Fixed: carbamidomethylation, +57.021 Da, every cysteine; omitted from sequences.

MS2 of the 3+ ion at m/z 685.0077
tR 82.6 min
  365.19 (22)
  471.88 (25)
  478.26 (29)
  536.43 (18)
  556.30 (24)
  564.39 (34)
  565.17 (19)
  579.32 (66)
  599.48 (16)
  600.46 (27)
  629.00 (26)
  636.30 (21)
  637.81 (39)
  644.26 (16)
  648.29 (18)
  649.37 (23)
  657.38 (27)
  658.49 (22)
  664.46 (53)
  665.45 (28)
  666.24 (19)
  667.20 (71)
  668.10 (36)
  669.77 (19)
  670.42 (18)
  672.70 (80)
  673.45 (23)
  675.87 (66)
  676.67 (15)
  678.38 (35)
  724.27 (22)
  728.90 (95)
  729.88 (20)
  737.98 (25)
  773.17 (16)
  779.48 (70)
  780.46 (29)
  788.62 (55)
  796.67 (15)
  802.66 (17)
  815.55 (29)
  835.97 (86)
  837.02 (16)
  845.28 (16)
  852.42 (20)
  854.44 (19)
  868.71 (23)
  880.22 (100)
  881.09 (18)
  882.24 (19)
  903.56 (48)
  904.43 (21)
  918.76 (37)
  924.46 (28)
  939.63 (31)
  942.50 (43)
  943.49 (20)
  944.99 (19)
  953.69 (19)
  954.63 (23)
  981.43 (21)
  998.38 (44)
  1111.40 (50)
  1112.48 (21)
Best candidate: LYEDNEYALYTVTLFAK (90%)
Calculated monoisotopic mass: 2052.0092 Da
Error: -3.8 ppm
Explained intensity: 40%
Cleavages seen: 8 of 16
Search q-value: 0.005
Measured neutral mass: 2052.001 Da
Identified fragments:
365.19,y3
471.88,y8++
478.26,y4
556.30,b9++
579.32,y5
637.81,b10++
678.38,y6
728.90,b12-H2O++
737.98,b12++
779.48,y7
780.46,y7 iso1
788.62,b13++
835.97,b14-H2O++
918.76,b15++
942.50,y8
943.49,y8 iso1
944.99,b16-H2O++
998.38,b8
1111.40,b9
1112.48,b9 iso1

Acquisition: Proteins were subjected to digestion with trypsin. Precursors were fragmented using CID. Fragment m/z values are accurate only to about 0.5.